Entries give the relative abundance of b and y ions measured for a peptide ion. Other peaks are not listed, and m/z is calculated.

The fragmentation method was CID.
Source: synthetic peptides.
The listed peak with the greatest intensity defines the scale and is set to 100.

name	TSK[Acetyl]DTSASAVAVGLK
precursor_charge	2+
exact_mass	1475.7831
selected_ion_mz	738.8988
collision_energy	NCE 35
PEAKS
{"mz": 260.197, "int": 8} <y2>
{"mz": 317.218, "int": 73} <y3>
{"mz": 329.218, "int": 8} <y7++>
{"mz": 359.193, "int": 9} <b3>
{"mz": 367.172, "int": 2} <b7++>
{"mz": 372.734, "int": 5} <y8++>
{"mz": 408.253, "int": 4} <y9++>
{"mz": 410.688, "int": 4} <b8++>
{"mz": 416.287, "int": 35} <y4>
{"mz": 446.206, "int": 8} <b9++>
{"mz": 474.219, "int": 20} <b4>
{"mz": 487.324, "int": 74} <y5>
{"mz": 502.293, "int": 13} <y11++>
{"mz": 531.259, "int": 6} <b11++>
{"mz": 575.267, "int": 19} <b5>
{"mz": 580.793, "int": 11} <b12++>
{"mz": 586.392, "int": 23} <y6>
{"mz": 644.859, "int": 100} <y13++>
{"mz": 657.429, "int": 30} <y7>
{"mz": 662.299, "int": 10} <b6>
{"mz": 665.846, "int": 37} <b14++>
{"mz": 688.375, "int": 10} <y14++>
{"mz": 733.336, "int": 9} <b7>
{"mz": 744.461, "int": 25} <y8>
{"mz": 815.499, "int": 43} <y9>
{"mz": 820.368, "int": 13} <b8>
{"mz": 891.405, "int": 11} <b9>
{"mz": 902.531, "int": 43} <y10>
{"mz": 990.474, "int": 36} <b10>
{"mz": 1003.578, "int": 54} <y11>
{"mz": 1061.511, "int": 22} <b11>
{"mz": 1118.605, "int": 80} <y12>
{"mz": 1160.579, "int": 59} <b12>
{"mz": 1217.601, "int": 16} <b13>
{"mz": 1288.711, "int": 10} <y13>
{"mz": 1330.685, "int": 21} <b14>
//

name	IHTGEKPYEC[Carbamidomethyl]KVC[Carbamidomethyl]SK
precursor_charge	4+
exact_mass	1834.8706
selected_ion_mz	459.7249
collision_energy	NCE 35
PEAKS
{"mz": 222.790, "int": 3} <b6+++>
{"mz": 234.145, "int": 9} <y2>
{"mz": 247.126, "int": 3} <y4++>
{"mz": 251.150, "int": 27} <b2>
{"mz": 261.128, "int": 1} <y6+++>
{"mz": 333.682, "int": 3} <b6++>
{"mz": 352.198, "int": 4} <b3>
{"mz": 382.208, "int": 4} <b7++>
{"mz": 391.188, "int": 82} <y6++>
{"mz": 394.175, "int": 7} <y3>
{"mz": 405.854, "int": 1} <b10+++>
{"mz": 433.546, "int": 3} <y10+++>
{"mz": 448.552, "int": 2} <b11+++>
{"mz": 481.575, "int": 2} <b12+++>
{"mz": 493.244, "int": 10} <y4>
{"mz": 495.567, "int": 12} <y12+++>
{"mz": 528.261, "int": 15} <b9++>
{"mz": 529.250, "int": 100} <y13+++>
{"mz": 534.918, "int": 2} <b13+++>
{"mz": 537.241, "int": 4} <y8++>
{"mz": 538.262, "int": 9} <b5>
{"mz": 563.929, "int": 10} <b14+++>
{"mz": 574.936, "int": 30} <y14+++>
{"mz": 585.768, "int": 51} <y9++>
{"mz": 608.277, "int": 3} <b10++>
{"mz": 621.339, "int": 2} <y5>
{"mz": 649.815, "int": 3} <y10++>
{"mz": 666.357, "int": 3} <b6>
{"mz": 672.324, "int": 2} <b11++>
{"mz": 742.847, "int": 2} <y12++>
{"mz": 781.370, "int": 1} <y6>
//

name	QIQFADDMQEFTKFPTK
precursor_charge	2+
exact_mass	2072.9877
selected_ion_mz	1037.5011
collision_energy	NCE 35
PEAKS
{"mz": 345.213, "int": 62} <y3>
{"mz": 370.208, "int": 14} <b3>
{"mz": 492.282, "int": 81} <y4>
{"mz": 499.271, "int": 11} <y8++>
{"mz": 517.277, "int": 14} <b4>
{"mz": 588.314, "int": 5} <b5>
{"mz": 620.377, "int": 24} <y5>
{"mz": 628.821, "int": 19} <y10++>
{"mz": 686.334, "int": 73} <y11++>
{"mz": 703.341, "int": 30} <b6>
{"mz": 721.424, "int": 35} <y6>
{"mz": 743.848, "int": 8} <y12++>
{"mz": 779.366, "int": 27} <y13++>
{"mz": 791.864, "int": 5} <b13++>
{"mz": 818.368, "int": 22} <b7>
{"mz": 852.901, "int": 35} <y14++>
{"mz": 865.398, "int": 11} <b14++>
{"mz": 868.493, "int": 59} <y7>
{"mz": 913.925, "int": 19} <b15++>
{"mz": 916.930, "int": 73} <y15++>
{"mz": 949.408, "int": 11} <b8>
{"mz": 964.448, "int": 43} <b16++>
{"mz": 973.472, "int": 68} <y16++>
{"mz": 997.535, "int": 62} <y8>
{"mz": 1077.467, "int": 8} <b9>
{"mz": 1125.594, "int": 38} <y9>
{"mz": 1206.510, "int": 24} <b10>
{"mz": 1256.634, "int": 97} <y10>
{"mz": 1353.578, "int": 22} <b11>
{"mz": 1371.661, "int": 100} <y11>
{"mz": 1454.626, "int": 16} <b12>
{"mz": 1486.688, "int": 65} <y12>
{"mz": 1557.725, "int": 51} <y13>
{"mz": 1582.721, "int": 16} <b13>
{"mz": 1704.794, "int": 41} <y14>
{"mz": 1729.789, "int": 78} <b14>
{"mz": 1832.852, "int": 11} <y15>
{"mz": 1927.890, "int": 8} <b16>
//

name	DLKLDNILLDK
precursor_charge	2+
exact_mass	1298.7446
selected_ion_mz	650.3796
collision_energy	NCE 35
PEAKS
{"mz": 229.118, "int": 3} <b2>
{"mz": 262.140, "int": 11} <y2>
{"mz": 357.213, "int": 6} <b3>
{"mz": 358.221, "int": 2} <y6++>
{"mz": 375.224, "int": 11} <y3>
{"mz": 470.297, "int": 21} <b4>
{"mz": 472.277, "int": 2} <y8++>
{"mz": 488.308, "int": 15} <y4>
{"mz": 519.813, "int": 3} <b9++>
{"mz": 536.324, "int": 71} <y9++>
{"mz": 577.327, "int": 3} <b10++>
{"mz": 585.324, "int": 15} <b5>
{"mz": 592.866, "int": 100} <y10++>
{"mz": 601.392, "int": 6} <y5>
{"mz": 699.367, "int": 2} <b6>
{"mz": 715.435, "int": 21} <y6>
{"mz": 812.451, "int": 9} <b7>
{"mz": 830.462, "int": 58} <y7>
{"mz": 925.535, "int": 12} <b8>
{"mz": 943.546, "int": 94} <y8>
{"mz": 1038.619, "int": 17} <b9>
{"mz": 1071.641, "int": 11} <y9>
{"mz": 1153.646, "int": 13} <b10>
//

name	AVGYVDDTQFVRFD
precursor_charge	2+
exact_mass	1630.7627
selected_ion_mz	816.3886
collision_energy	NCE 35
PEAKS
{"mz": 281.113, "int": 6} <y2>
{"mz": 391.198, "int": 12} <b4>
{"mz": 437.214, "int": 82} <y3>
{"mz": 456.732, "int": 11} <y7++>
{"mz": 490.266, "int": 18} <b5>
{"mz": 514.246, "int": 5} <y8++>
{"mz": 536.283, "int": 30} <y4>
{"mz": 571.759, "int": 25} <y9++>
{"mz": 605.293, "int": 7} <b6>
{"mz": 621.293, "int": 13} <y10++>
{"mz": 676.336, "int": 79} <b12++>
{"mz": 683.351, "int": 90} <y5>
{"mz": 702.825, "int": 19} <y11++>
{"mz": 720.320, "int": 17} <b7>
{"mz": 731.336, "int": 18} <y12++>
{"mz": 749.870, "int": 100} <b13++>
{"mz": 780.870, "int": 24} <y13++>
{"mz": 811.410, "int": 2} <y6>
{"mz": 912.457, "int": 25} <y7>
{"mz": 949.426, "int": 15} <b9>
{"mz": 1027.484, "int": 18} <y8>
{"mz": 1096.495, "int": 11} <b10>
{"mz": 1142.511, "int": 40} <y9>
{"mz": 1195.563, "int": 35} <b11>
{"mz": 1241.580, "int": 27} <y10>
{"mz": 1351.664, "int": 6} <b12>
{"mz": 1404.643, "int": 1} <y11>
{"mz": 1461.664, "int": 7} <y12>
//

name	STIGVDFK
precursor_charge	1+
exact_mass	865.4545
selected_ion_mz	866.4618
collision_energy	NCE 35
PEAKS
{"mz": 294.181, "int": 44} <y2>
{"mz": 302.171, "int": 3} <b3>
{"mz": 359.193, "int": 11} <b4>
{"mz": 409.208, "int": 65} <y3>
{"mz": 458.261, "int": 17} <b5>
{"mz": 508.277, "int": 13} <y4>
{"mz": 565.298, "int": 100} <y5>
{"mz": 573.288, "int": 38} <b6>
{"mz": 678.382, "int": 79} <y6>
{"mz": 720.356, "int": 21} <b7>
{"mz": 779.430, "int": 10} <y7>
//

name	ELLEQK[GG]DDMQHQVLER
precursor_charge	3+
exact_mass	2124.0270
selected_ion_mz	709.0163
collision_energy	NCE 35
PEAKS
{"mz": 243.134, "int": 27} <b2>
{"mz": 304.162, "int": 6} <y2>
{"mz": 356.218, "int": 6} <b3>
{"mz": 391.219, "int": 18} <y6++>
{"mz": 417.246, "int": 12} <y3>
{"mz": 428.232, "int": 12} <b6++>
{"mz": 455.249, "int": 4} <y7++>
{"mz": 485.261, "int": 6} <b4>
{"mz": 485.746, "int": 4} <b7++>
{"mz": 516.314, "int": 22} <y4>
{"mz": 520.769, "int": 71} <y8++>
{"mz": 543.259, "int": 2} <b8++>
{"mz": 578.282, "int": 96} <y9++>
{"mz": 608.779, "int": 4} <b9++>
{"mz": 613.319, "int": 12} <b5>
{"mz": 635.796, "int": 100} <y10++>
{"mz": 644.373, "int": 27} <y5>
{"mz": 672.809, "int": 10} <b10++>
{"mz": 741.338, "int": 6} <b11++>
{"mz": 756.865, "int": 73} <y11++>
{"mz": 781.432, "int": 20} <y6>
{"mz": 805.367, "int": 6} <b12++>
{"mz": 820.894, "int": 76} <y12++>
{"mz": 855.457, "int": 8} <b6>
{"mz": 885.415, "int": 82} <y13++>
{"mz": 909.490, "int": 4} <y7>
{"mz": 911.444, "int": 2} <b14++>
{"mz": 941.957, "int": 33} <y14++>
{"mz": 970.484, "int": 6} <b7>
{"mz": 975.965, "int": 4} <b15++>
{"mz": 998.499, "int": 6} <y15++>
{"mz": 1040.531, "int": 4} <y8>
{"mz": 1085.511, "int": 4} <b8>
{"mz": 1155.557, "int": 4} <y9>
{"mz": 1270.584, "int": 4} <y10>
//

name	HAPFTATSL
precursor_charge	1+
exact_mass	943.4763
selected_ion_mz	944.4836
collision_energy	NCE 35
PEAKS
{"mz": 453.224, "int": 4} <b4>
{"mz": 492.266, "int": 4} <y5>
{"mz": 554.272, "int": 4} <b5>
{"mz": 625.309, "int": 13} <b6>
{"mz": 726.357, "int": 15} <b7>
{"mz": 736.388, "int": 100} <y7>
{"mz": 807.425, "int": 14} <y8>
{"mz": 813.389, "int": 26} <b8>
//

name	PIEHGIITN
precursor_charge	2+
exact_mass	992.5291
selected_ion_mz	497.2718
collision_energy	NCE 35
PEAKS
{"mz": 211.144, "int": 3} <b2>
{"mz": 234.108, "int": 43} <y2>
{"mz": 324.179, "int": 5} <b6++>
{"mz": 327.682, "int": 2} <y6++>
{"mz": 340.187, "int": 4} <b3>
{"mz": 347.193, "int": 27} <y3>
{"mz": 380.721, "int": 27} <b7++>
{"mz": 431.245, "int": 72} <b8++>
{"mz": 448.745, "int": 4} <y8++>
{"mz": 460.277, "int": 15} <y4>
{"mz": 477.246, "int": 9} <b4>
{"mz": 517.298, "int": 4} <y5>
{"mz": 534.267, "int": 4} <b5>
{"mz": 647.351, "int": 70} <b6>
{"mz": 654.357, "int": 4} <y6>
{"mz": 760.435, "int": 100} <b7>
{"mz": 783.400, "int": 7} <y7>
{"mz": 861.483, "int": 34} <b8>
{"mz": 896.484, "int": 2} <y8>
//

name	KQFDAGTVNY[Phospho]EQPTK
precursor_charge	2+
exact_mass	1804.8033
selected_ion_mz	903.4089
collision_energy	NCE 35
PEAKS
{"mz": 345.213, "int": 34} <y3>
{"mz": 374.685, "int": 6} <b7++>
{"mz": 404.229, "int": 9} <b3>
{"mz": 473.272, "int": 28} <y4>
{"mz": 480.197, "int": 1} <y7++>
{"mz": 481.241, "int": 3} <b9++>
{"mz": 519.256, "int": 55} <b4>
{"mz": 529.731, "int": 5} <y8++>
{"mz": 580.255, "int": 2} <y9++>
{"mz": 590.293, "int": 21} <b5>
{"mz": 602.314, "int": 7} <y5>
{"mz": 608.766, "int": 4} <y10++>
{"mz": 644.284, "int": 4} <y11++>
{"mz": 647.315, "int": 17} <b6>
{"mz": 701.798, "int": 5} <y12++>
{"mz": 731.306, "int": 8} <b12++>
{"mz": 748.362, "int": 7} <b7>
{"mz": 775.332, "int": 18} <y13++>
{"mz": 779.832, "int": 5} <b13++>
{"mz": 830.356, "int": 28} <b14++>
{"mz": 839.361, "int": 80} <y14++>
{"mz": 845.344, "int": 41} <y6>
{"mz": 847.431, "int": 30} <b8>
{"mz": 959.387, "int": 41} <y7>
{"mz": 961.474, "int": 10} <b9>
{"mz": 1058.455, "int": 34} <y8>
{"mz": 1159.503, "int": 19} <y9>
{"mz": 1204.503, "int": 6} <b10>
{"mz": 1216.525, "int": 58} <y10>
{"mz": 1287.562, "int": 100} <y11>
{"mz": 1333.546, "int": 34} <b11>
{"mz": 1402.589, "int": 24} <y12>
{"mz": 1461.605, "int": 77} <b12>
{"mz": 1549.657, "int": 41} <y13>
{"mz": 1558.657, "int": 1} <b13>
{"mz": 1659.705, "int": 7} <b14>
{"mz": 1677.716, "int": 2} <y14>
//

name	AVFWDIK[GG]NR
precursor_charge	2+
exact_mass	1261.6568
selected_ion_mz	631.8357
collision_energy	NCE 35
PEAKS
{"mz": 289.162, "int": 10} <y2>
{"mz": 318.181, "int": 8} <b3>
{"mz": 473.249, "int": 9} <y6++>
{"mz": 504.261, "int": 8} <b4>
{"mz": 531.300, "int": 24} <y3>
{"mz": 546.783, "int": 100} <y7++>
{"mz": 596.317, "int": 2} <y8++>
{"mz": 619.287, "int": 7} <b5>
{"mz": 644.384, "int": 15} <y4>
{"mz": 732.372, "int": 8} <b6>
{"mz": 759.411, "int": 35} <y5>
{"mz": 945.490, "int": 24} <y6>
{"mz": 974.509, "int": 6} <b7>
{"mz": 1088.552, "int": 2} <b8>
{"mz": 1092.558, "int": 9} <y7>
//

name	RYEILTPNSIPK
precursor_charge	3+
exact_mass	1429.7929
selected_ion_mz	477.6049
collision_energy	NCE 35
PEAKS
{"mz": 147.113, "int": 2} <y1>
{"mz": 244.166, "int": 18} <y2>
{"mz": 328.192, "int": 37} <y6++>
{"mz": 338.195, "int": 19} <b5++>
{"mz": 357.250, "int": 1} <y3>
{"mz": 378.716, "int": 37} <y7++>
{"mz": 388.719, "int": 100} <b6++>
{"mz": 435.258, "int": 7} <y8++>
{"mz": 437.245, "int": 1} <b7++>
{"mz": 444.282, "int": 9} <y4>
{"mz": 449.214, "int": 13} <b3>
{"mz": 491.800, "int": 1} <y9++>
{"mz": 494.267, "int": 2} <b8++>
{"mz": 537.783, "int": 2} <b9++>
{"mz": 556.322, "int": 2} <y10++>
{"mz": 558.325, "int": 7} <y5>
{"mz": 562.298, "int": 31} <b4>
{"mz": 594.325, "int": 16} <b10++>
{"mz": 637.853, "int": 2} <y11++>
{"mz": 642.851, "int": 3} <b11++>
{"mz": 655.377, "int": 63} <y6>
{"mz": 675.382, "int": 29} <b5>
{"mz": 756.425, "int": 21} <y7>
{"mz": 776.430, "int": 17} <b6>
//

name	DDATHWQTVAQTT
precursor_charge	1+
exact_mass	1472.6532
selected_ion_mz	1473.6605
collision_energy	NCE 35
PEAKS
{"mz": 540.205, "int": 8} <b5>
{"mz": 726.284, "int": 38} <b6>
{"mz": 748.384, "int": 2} <y7>
{"mz": 854.343, "int": 48} <b7>
{"mz": 934.463, "int": 11} <y8>
{"mz": 955.390, "int": 29} <b8>
{"mz": 1054.459, "int": 92} <b9>
{"mz": 1071.522, "int": 14} <y9>
{"mz": 1125.496, "int": 85} <b10>
{"mz": 1172.569, "int": 4} <y10>
{"mz": 1243.607, "int": 19} <y11>
{"mz": 1253.555, "int": 100} <b11>
{"mz": 1354.602, "int": 57} <b12>
{"mz": 1358.634, "int": 16} <y12>
//